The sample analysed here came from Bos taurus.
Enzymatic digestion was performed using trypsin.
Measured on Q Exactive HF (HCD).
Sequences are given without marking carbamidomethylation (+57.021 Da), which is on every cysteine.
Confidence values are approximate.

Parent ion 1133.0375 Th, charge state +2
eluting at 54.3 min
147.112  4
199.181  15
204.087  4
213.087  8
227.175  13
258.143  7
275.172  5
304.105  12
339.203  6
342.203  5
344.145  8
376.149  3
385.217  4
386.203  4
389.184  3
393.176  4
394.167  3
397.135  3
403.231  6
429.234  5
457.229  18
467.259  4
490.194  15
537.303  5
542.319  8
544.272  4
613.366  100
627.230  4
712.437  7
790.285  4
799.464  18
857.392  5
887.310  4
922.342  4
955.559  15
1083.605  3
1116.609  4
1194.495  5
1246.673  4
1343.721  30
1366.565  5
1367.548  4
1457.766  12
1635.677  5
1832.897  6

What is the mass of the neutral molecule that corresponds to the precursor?
The expression (m/z − 1.00728) × 2 evaluates to 2264.060 Da.

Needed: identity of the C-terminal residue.
Lysine, i.e. K.

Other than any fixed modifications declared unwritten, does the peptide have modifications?
The answer is no.

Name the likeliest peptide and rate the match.
- EESSPDYNPYQGVSVPLQQK | firm

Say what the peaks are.
- 147.11: y(1)
- 275.17: y(2)
- 403.23: y(3)
- 613.37: y(5)
- 712.44: y(6)
- 799.46: y(7)
- 955.56: y(9)
- 1083.61: y(10)
- 542.32: y(10)(2+)
- 1246.67: y(11)
- 1343.72: y(12)
- 1457.77: y(13)
- 1832.90: y(16)
- 922.34: b(8)
- 1367.55: b(12)
- 258.14: y(2)-NH3
- 385.22: y(3)-H2O
- 386.20: y(3)-NH3
- 627.23: b(6)-H2O
- 790.29: b(7)-H2O
- 1635.68: b(15)-NH3
- 213.09: int(PD)
- 339.20: int(PLQ)
- 376.15: int(PDY)
- 389.18: int(PYQ)
- 467.26: int(PLQQ)
- 490.19: int(PDYN)
Looks chimeric with: LLDDISNGYDDSEEGGHTLGDSSYSYETTEK [z=3] - b(2) 227.18, b(3) 342.20, b(4) 457.23, y(7) 857.39, y(12) 1366.57